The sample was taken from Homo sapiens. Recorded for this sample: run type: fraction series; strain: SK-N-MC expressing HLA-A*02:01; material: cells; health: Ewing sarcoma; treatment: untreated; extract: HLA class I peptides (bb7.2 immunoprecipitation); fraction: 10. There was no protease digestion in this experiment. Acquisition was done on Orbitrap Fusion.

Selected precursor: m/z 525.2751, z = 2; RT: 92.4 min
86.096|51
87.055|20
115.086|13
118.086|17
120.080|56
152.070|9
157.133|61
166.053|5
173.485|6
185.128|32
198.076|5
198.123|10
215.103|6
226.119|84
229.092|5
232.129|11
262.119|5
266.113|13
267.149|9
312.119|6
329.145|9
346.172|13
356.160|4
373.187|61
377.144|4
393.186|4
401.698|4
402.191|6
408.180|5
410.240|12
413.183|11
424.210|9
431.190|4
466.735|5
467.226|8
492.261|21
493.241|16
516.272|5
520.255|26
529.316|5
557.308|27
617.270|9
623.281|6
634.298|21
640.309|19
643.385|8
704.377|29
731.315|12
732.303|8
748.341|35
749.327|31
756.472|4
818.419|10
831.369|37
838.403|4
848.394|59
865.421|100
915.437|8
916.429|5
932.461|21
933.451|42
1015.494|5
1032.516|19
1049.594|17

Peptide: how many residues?
Its length is 9 residues.

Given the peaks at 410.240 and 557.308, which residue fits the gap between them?
The residue mass of phenylalanine (F) is 147.068, which matches the gap of 147.068.

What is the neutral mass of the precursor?
1048.536 Da, where the mass equals 2 times (m/z − 1.00728).

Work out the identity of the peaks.
865.421: y7 | 226.119: internal-PQ | 157.133: a2 | 373.187: internal-PQF | 848.394: y7-NH3 | 120.080: immonium F | 86.096: immonium L/I | 748.341: internal-PQFFNN | 185.128: b2 | 704.377: b6 | 557.308: b5 | 520.255: internal-PQFF | 932.461: b8 | 634.298: internal-PQFFN | 87.055: immonium N | 640.309: y5 | 118.086: y1 | 493.241: y4 | 346.172: y3 | 410.240: b4 | 232.129: y2 | 818.419: b7 | 198.123: internal-PQ-CO | 329.145: y3-NH3 | 915.437: b8-NH3 | 623.281: y5-NH3 | 215.103: y2-NH3 | 262.119: internal-FN | 516.272: p-H2O^2+ | 229.092: internal-NN | 529.316: a5

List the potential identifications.
ALPQFFNNV (secure)

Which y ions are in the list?
y1, y2, y3, y4, y5 and y7.